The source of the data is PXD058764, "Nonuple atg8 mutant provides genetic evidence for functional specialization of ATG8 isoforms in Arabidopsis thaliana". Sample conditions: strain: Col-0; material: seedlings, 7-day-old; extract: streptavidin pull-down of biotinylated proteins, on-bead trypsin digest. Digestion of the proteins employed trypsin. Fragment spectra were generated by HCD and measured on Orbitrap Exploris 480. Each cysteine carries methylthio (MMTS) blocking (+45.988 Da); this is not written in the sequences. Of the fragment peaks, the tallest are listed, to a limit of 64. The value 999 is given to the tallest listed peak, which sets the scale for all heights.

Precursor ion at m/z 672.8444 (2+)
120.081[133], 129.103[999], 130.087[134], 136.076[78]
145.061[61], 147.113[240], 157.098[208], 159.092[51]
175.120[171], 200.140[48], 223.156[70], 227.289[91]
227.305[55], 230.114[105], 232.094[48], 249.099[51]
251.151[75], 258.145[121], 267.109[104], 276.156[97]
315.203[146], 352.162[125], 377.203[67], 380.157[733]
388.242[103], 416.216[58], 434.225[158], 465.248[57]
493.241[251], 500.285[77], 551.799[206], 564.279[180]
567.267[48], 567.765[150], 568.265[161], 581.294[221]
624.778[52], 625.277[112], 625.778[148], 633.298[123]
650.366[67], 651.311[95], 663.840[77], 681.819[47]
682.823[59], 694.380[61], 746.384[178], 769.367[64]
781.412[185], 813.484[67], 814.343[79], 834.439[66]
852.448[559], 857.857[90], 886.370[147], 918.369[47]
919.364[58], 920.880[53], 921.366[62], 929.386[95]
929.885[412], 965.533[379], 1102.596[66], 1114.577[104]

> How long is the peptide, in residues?
12 residues long.

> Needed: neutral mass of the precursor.
1343.674 Da, obtained as 2 × (m/z − 1.00728).

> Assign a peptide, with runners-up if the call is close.
(+42.01)-AEHLASIFGTEK (99%)

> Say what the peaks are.
129.103 [y1-18] | 380.157 [b3] | 852.448 [y8] | 965.533 [y9] | 493.241 [b4] | 147.113 [y1] | 581.294 [y5] | 551.799 [y10^2+] | 781.412 [y7] | 564.279 [b5] | 746.384 [b7-18] | 434.225 [y4] | 130.087 [y1-17] | 120.081 [imm F] | 352.162 [a3] | 633.298 [b6-18] | 258.145 [y2-18] | 267.109 [EH internal] | 276.156 [y2] | 651.311 [b6] | 663.840 [precursor-18^2+] | 251.151 [HL internal] | 223.156 [HL-28 internal] | 377.203 [y3] | 834.439 [y8-18] | 1102.596 [y10] | 694.380 [y6] | 416.216 [y4-18] | 465.248 [a4] | 249.099 [EH-18 internal]